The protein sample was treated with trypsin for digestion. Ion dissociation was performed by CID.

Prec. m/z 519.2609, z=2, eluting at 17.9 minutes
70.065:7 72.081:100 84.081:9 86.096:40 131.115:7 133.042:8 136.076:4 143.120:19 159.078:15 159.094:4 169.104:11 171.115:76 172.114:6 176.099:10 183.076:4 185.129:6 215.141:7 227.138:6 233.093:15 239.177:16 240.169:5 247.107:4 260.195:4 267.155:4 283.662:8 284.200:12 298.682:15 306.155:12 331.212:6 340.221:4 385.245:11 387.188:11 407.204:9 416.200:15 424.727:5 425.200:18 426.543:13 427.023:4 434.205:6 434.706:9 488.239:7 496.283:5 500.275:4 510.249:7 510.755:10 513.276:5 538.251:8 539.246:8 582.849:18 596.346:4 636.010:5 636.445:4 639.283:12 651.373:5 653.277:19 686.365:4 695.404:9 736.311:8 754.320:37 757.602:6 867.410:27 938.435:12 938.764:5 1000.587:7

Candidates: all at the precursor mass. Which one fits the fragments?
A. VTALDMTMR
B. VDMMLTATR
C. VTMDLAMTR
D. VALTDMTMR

D
Matched b and y ion counts: 7 for A, 1 for B, 2 for C and 12 for D.

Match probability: 0.99
Identified fragments:
ion	m/z
Imm-V	72.081
b2	171.115
Imm-L/I	86.096
y6	754.320
y7	867.410
y5	653.277
a2	143.120
y7-18(2+)	425.200
b3	284.200
y8	938.435
y2	306.155
b4	385.245
precursor-17(2+)	510.755
y3	407.204
y6-18	736.311
y4	538.251
precursor-18(2+)	510.249
internal-LT	215.141
y7(2+)	434.205
internal-AL	185.129
b5	500.275